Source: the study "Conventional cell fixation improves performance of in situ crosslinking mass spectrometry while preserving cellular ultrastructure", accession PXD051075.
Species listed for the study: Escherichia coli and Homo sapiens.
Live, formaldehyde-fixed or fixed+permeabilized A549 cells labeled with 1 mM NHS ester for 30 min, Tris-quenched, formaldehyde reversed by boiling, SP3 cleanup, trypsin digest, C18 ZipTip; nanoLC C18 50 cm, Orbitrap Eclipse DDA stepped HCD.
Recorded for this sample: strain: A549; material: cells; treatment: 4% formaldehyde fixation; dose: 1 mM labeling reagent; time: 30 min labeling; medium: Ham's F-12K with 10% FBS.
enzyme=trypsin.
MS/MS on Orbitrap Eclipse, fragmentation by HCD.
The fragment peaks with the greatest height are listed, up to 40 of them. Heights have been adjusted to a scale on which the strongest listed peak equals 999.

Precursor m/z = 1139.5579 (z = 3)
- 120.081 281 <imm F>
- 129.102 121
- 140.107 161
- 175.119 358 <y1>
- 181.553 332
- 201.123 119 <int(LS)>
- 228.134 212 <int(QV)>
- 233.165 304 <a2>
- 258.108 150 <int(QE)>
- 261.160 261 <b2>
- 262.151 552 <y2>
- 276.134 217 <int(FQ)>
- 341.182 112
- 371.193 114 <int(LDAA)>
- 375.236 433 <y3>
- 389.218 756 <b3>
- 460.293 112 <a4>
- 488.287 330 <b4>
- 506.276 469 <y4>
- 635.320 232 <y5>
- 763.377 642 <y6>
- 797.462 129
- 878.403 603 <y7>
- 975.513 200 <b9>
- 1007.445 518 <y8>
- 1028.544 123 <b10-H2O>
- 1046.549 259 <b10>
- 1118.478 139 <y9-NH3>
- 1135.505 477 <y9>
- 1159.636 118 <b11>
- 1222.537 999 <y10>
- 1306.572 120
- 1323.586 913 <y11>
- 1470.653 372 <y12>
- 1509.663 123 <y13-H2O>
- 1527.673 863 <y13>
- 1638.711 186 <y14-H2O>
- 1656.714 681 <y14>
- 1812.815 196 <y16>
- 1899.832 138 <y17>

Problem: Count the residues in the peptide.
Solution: Residues: 32.

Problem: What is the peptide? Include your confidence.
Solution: LFQVSTLDAALSGTLSGVEGFTSQEDQEMLSR [confident]